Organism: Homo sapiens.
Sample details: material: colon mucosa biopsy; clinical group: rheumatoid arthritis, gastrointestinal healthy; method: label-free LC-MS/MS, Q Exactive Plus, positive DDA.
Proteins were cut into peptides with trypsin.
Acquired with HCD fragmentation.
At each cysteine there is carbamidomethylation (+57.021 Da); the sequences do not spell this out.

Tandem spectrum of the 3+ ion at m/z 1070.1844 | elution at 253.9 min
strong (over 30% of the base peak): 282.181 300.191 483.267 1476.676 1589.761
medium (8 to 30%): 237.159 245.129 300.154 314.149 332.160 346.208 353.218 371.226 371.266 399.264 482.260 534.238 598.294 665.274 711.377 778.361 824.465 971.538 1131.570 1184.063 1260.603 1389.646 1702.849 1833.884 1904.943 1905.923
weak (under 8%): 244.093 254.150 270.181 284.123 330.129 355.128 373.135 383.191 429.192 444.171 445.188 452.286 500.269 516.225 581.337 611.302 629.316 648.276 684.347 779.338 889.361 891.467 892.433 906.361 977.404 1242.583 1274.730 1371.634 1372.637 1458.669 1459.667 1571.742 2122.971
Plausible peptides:
1. VTVVAEENPFSMAMLLSEECFILDHGAAK [99%]
Theoretical neutral mass: 3207.5290 Da; Error: +0.7 ppm; Matched intensity: 76%; Cleavages seen: 16 of 28; Source protein: Scinderin (SCIN, Q9Y6U3); Protein positions: 263-291; Order not fixed by the main ion series: V1-V3, A5-N8, P9-A13, G26-K29
Fragment ions:
b3-H2O 282.18
y13 1476.68
y5 483.27
y14 1589.76
b3 300.19
y7 711.38
y6 598.29
y15 1702.85
y11 1260.60
internal PFSMA 534.24
y4 346.21
y12 1389.65
y16 1833.88
internal TVVA 371.23
y10 1131.57
y8 824.47
y21++ 1184.06
internal PFS 332.16
b4 399.26
internal PFS-H2O 314.15
internal PFSMAM 665.27
a4 371.27
internal VAE 300.15
y9 971.54
internal PF 245.13
b5-H2O 452.29
internal AEE 330.13
y13-H2O 13C 1459.67
y11-H2O 1242.58
y14-H2O 1571.74
y13-H2O 1458.67
y12-H2O 13C 1372.64
internal AEEN 444.17
internal EN 244.09
internal VVA 270.18
internal EEN 373.14
y12-H2O 1371.63